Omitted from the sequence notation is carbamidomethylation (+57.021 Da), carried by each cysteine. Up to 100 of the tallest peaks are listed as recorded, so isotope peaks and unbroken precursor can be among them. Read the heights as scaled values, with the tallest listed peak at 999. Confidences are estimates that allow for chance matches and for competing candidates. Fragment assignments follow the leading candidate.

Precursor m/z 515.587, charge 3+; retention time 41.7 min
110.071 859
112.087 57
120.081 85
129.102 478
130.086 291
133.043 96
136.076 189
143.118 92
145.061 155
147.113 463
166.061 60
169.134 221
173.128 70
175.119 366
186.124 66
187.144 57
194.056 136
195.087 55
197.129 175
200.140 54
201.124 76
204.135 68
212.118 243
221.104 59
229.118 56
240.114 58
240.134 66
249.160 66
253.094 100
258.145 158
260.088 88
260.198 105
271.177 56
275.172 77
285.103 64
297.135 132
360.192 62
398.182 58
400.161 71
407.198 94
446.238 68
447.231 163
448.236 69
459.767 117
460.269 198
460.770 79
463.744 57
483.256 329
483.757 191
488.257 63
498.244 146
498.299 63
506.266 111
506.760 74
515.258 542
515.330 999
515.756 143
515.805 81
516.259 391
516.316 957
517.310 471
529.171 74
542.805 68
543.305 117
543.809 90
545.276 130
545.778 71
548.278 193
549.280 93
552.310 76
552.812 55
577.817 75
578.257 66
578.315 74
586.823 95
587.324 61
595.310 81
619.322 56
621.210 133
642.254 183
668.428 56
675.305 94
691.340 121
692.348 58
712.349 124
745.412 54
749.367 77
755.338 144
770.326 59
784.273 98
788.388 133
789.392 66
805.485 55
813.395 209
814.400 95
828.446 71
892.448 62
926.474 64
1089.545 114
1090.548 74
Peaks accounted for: 175.119 = y1+ | 488.257 = y4+ | 712.349 = y6+ | 813.395 = y7+ | 407.198 = y7++ | 926.474 = y8+ | 463.744 = y8++ | 1089.545 = y9+ | 545.276 = y9++ | 145.061 = b2+ | 260.088 = b3+ | 360.192 = PVY internal | 110.071 = imm(H) | 112.087 = imm(R-NH3) | 136.076 = imm(Y) | 545.778 = y9++ isotope | 814.400 = y7+ isotope | 1090.548 = y9+ isotope
Best candidate: SGDPVYITSHNQAR [99%]
Calculated monoisotopic mass: 1543.7379 Da
Specificity: one end was not made by the enzyme

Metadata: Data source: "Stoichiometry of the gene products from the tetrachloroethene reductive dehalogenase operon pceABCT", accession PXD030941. The sample under study is from Dehalobacter restrictus. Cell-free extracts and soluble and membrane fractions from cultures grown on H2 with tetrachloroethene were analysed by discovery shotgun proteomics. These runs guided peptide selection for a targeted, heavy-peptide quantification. The peptides result from digestion with trypsin. The instrument in this experiment was Orbitrap Exploris 480; ions were fragmented by HCD.